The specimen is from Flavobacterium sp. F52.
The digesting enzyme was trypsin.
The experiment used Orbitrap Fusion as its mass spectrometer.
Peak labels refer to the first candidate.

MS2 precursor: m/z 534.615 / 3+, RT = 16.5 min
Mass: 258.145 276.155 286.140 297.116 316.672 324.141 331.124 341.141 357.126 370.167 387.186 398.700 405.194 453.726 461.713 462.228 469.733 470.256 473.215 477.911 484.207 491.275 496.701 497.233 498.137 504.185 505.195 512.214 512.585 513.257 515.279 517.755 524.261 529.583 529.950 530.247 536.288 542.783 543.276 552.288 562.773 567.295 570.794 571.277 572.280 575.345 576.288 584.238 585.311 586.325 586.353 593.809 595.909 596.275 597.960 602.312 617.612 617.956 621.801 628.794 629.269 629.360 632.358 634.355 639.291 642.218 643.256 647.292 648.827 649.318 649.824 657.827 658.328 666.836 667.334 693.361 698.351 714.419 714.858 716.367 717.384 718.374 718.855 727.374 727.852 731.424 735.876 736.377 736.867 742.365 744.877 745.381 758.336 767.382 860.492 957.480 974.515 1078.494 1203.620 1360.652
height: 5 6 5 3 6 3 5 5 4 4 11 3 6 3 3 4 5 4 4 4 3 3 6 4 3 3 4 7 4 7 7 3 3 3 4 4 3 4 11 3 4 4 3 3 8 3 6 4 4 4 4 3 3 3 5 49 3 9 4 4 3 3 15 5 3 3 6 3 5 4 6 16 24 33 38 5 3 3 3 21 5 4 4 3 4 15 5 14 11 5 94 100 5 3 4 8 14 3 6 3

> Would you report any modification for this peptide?
No reportable modification.

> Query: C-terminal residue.
Lysine (K)

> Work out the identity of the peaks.
276.155  y2
405.194  y3
632.358  y5
731.424  y6
974.515  y8
1203.620  y10
602.312  y10++
666.836  y11++
716.367  y12++
477.911  y12+++
744.877  y13++
742.365  b7
258.145  y2-H2O
387.186  y3-H2O
515.279  y4-H2O
957.480  y8-NH3
542.783  y9-H2O++
543.276  y9-NH3++
593.809  y10-NH3++
657.827  y11-H2O++
658.328  y11-NH3++
735.876  y13-H2O++
736.377  y13-NH3++
286.140  internal GVE
667.334  y11++ iso1
745.381  y13++ iso1

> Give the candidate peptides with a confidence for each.
IGVETQNEVVKEEK (99%)